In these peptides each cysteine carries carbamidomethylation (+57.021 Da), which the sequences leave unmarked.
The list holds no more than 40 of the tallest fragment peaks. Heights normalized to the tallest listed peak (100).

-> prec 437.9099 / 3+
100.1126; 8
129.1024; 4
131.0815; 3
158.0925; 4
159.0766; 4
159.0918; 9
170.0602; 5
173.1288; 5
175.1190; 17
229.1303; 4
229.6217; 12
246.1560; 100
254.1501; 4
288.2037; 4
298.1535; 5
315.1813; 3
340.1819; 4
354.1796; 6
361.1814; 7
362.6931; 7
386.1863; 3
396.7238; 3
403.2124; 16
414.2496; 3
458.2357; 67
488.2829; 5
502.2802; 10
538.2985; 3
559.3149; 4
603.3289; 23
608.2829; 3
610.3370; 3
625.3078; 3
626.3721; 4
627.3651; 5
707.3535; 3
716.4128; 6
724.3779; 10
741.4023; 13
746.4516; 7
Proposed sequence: WKVVNNIPDAR, 99%
Mods: none | Elemental formula: C59H94N18O16 | Mass error: -1.3 ppm | Explained intensity: 66% | Backbone bonds with an ion: 8 of 10 | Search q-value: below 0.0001 | Observed mass: 1310.708 Da | Stretches of unproven order: W1-K2, V4-N5
What each peak is:
246.1560	y2
458.2357	y4
175.1190	y1
741.4023	b6
229.6217	y4²⁺
724.3779	b6-NH3
159.0918	imm(W)
361.1814	y3
362.6931	b6-NH3²⁺
627.3651	b5
298.1535	b2-NH3
229.1303	y2-NH3
158.0925	b2²⁺
414.2496	b3
610.3370	b5-NH3
315.1813	b2

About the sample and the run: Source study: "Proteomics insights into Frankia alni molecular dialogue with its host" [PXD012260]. The sample was obtained from Frankia alni ACN14a. Proteolysis was carried out with trypsin. Measured on Q Exactive.